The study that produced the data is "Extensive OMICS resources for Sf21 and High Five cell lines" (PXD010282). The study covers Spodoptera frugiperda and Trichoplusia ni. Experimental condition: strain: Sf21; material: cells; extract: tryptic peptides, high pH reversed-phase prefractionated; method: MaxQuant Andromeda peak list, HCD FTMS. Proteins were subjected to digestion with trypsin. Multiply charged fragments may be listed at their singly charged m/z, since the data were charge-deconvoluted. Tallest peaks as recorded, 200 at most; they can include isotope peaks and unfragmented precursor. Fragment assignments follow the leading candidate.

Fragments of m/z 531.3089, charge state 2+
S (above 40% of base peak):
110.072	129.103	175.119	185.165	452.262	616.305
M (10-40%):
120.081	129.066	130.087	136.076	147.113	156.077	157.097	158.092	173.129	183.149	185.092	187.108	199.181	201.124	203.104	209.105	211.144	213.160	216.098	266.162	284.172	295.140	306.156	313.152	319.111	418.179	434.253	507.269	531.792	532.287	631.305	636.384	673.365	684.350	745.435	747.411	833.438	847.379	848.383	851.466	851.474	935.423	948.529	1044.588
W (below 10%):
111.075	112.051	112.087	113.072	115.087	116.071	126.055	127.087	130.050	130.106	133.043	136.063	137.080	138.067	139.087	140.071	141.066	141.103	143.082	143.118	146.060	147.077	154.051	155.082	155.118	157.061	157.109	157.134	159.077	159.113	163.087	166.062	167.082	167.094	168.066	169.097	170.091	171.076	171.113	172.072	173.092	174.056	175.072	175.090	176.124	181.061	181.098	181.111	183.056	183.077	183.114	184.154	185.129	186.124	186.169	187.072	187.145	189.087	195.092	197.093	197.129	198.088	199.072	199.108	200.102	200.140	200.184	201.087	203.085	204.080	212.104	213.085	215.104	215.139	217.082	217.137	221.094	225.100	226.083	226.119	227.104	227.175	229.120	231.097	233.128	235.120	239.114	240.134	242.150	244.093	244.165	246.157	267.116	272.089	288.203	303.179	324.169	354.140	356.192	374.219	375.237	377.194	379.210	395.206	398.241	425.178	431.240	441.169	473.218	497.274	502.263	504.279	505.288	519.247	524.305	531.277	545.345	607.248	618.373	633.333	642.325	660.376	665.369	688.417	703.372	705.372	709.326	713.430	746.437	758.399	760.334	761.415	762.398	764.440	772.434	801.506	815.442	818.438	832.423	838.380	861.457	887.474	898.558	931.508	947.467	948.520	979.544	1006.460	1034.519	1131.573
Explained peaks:
m/z 110.072: imm H
m/z 129.103: y1-H2O
m/z 452.262: y4
m/z 851.474: y8
m/z 147.113: y1
m/z 183.149: a2
m/z 948.529: y9
m/z 284.172: y2
m/z 130.087: y1-NH3
m/z 636.384: y6
m/z 313.152: internal PSQ
m/z 747.411: y7-NH3
m/z 266.162: y2-H2O
m/z 295.140: internal PSQ-H2O
m/z 211.144: b2
m/z 434.253: y4-H2O
m/z 306.156: internal PAH
m/z 497.274: internal PSQLA
m/z 764.440: y7
m/z 377.194: internal APAH
m/z 931.508: y9-NH3
m/z 111.075: imm H iso1
m/z 761.415: b8-NH3
m/z 130.106: y1-H2O iso1
m/z 240.134: internal APA
m/z 184.154: a2 iso1
What it could be:
1) LPSQLAPAHK (0.99)
Precursor error: +0.3 ppm; Measured neutral mass: 1060.603 Da